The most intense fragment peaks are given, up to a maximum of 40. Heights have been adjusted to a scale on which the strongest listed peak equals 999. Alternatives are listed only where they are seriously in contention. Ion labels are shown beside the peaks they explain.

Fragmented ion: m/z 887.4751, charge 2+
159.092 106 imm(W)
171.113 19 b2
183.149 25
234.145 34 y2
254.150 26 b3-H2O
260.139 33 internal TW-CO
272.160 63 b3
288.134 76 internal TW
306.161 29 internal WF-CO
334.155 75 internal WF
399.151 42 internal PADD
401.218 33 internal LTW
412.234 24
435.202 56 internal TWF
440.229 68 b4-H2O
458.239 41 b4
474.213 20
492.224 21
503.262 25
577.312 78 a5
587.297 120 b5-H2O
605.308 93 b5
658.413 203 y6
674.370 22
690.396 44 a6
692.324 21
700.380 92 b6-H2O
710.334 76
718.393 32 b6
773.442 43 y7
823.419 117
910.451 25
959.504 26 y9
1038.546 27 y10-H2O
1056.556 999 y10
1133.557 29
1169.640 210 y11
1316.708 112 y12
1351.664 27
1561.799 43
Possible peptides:
#1 GLTWFIPADDPTLISK (likely)
#2 GLTWFIPGEDPTLISK (long shot)
Measured neutral mass: 1772.936 Da

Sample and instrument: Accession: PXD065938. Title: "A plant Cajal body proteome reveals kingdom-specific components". Sample source (organism): Nicotiana benthamiana. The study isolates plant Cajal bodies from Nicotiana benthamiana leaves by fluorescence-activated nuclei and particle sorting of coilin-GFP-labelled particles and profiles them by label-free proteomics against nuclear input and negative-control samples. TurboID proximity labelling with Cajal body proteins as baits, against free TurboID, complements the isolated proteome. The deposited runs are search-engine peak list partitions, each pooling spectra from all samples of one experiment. The enzyme used for digestion was trypsin. The software merged each recognised isotope cluster into one peak at charge 1.